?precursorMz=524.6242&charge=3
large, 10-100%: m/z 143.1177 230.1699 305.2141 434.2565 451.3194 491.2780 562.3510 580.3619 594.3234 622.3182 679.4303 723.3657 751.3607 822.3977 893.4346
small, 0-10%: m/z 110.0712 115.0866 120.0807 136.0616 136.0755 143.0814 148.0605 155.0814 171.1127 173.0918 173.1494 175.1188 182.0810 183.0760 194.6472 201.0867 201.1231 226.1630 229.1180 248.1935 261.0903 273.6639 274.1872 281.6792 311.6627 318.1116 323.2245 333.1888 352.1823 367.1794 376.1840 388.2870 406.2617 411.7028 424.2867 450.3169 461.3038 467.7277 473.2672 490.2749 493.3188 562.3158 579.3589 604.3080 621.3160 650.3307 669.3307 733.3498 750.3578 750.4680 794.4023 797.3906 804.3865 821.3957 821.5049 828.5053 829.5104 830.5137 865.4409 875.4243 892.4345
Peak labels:
451.32 → y1 +K(tmtpro)
226.16 → y1(2+)
580.36 → y2 +E
679.43 → y3 +V
750.47 → y4 +A
821.50 → y5 +A
434.26 → b1 +(tmtpro)-E
491.28 → b2 +G
622.32 → b3 +M
751.36 → b4 +E
822.40 → b5 +A
893.43 → b6 +A
562.35 → y2-18
281.68 → y2-18(2+)
473.27 → b2-18
604.31 → b3-18
733.35 → b4-18
804.39 → b5-18
875.42 → b6-18
406.26 → a1
594.32 → a3
723.37 → a4
794.40 → a5
865.44 → a6
115.09 → int. AA-28
143.08 → int. AA
143.12 → int. AV-28
171.11 → int. AV
173.09 → int. EA-28
183.08 → int. EA-18
201.09 → int. EA
201.12 → int. VE-28
229.12 → int. VE
261.09 → int. ME
318.11 → int. GME
305.21 → whole tag
Proposed sequence: (tmtpro)-EGMEAAVEK(tmtpro) [99%]
PTMs: a TMTpro tag on the N-terminus and a TMTpro tag on K9
Calculated monoisotopic mass: 1570.8522 Da
Cleavages seen: 8 of 8
Protein's organism: Homo sapiens

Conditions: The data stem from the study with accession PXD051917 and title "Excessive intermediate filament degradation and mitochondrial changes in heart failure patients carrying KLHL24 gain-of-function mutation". Biological source: Homo sapiens. The peptides come from proteins digested with trypsin. Instrument and fragmentation method: Orbitrap Exploris 480, HCD.